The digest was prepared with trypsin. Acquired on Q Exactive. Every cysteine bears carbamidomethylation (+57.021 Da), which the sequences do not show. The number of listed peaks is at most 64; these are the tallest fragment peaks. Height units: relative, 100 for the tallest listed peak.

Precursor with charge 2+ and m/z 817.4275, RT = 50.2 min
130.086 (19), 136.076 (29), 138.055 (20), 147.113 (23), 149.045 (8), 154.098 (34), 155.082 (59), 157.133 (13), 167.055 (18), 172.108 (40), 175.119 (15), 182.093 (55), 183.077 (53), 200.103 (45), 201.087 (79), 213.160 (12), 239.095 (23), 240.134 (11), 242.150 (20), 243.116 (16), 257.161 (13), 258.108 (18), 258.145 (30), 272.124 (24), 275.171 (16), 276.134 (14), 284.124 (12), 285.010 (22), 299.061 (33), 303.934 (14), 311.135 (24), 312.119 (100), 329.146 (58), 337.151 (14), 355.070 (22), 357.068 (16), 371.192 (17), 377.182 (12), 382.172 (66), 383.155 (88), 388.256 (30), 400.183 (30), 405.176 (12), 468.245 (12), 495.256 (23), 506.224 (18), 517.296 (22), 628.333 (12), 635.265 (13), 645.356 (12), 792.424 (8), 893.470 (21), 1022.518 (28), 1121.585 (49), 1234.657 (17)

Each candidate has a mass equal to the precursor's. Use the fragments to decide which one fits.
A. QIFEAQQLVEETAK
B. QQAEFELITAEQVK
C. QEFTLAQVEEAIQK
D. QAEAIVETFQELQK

Pick D, QAEAIVETFQELQK. Match counts for b and y ions: 2 for A, 1 for B, 6 for C and 13 for D.

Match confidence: 99%
Labelled peaks: 147.113 = y1, 275.171 = y2, 388.256 = y3, 517.296 = y4, 645.356 = y5, 792.424 = y6, 893.470 = y7, 1022.518 = y8, 1121.585 = y9, 1234.657 = y10, 200.103 = b2, 329.146 = b3, 400.183 = b4, 130.086 = y1-17, 257.161 = y2-18, 258.145 = y2-17, 628.333 = y5-17, 182.093 = b2-18, 183.077 = b2-17, 311.135 = b3-18, 312.119 = b3-17, 382.172 = b4-18, 383.155 = b4-17, 495.256 = b5-18, 172.108 = a2, 201.087 = int(AE), 213.160 = int(IV), 242.150 = int(LQ), 258.108 = int(QE), 272.124 = int(AEA), 276.134 = int(FQ), 371.192 = int(QEL), 377.182 = int(TFQ), 405.176 = int(FQE), 506.224 = int(ETFQ)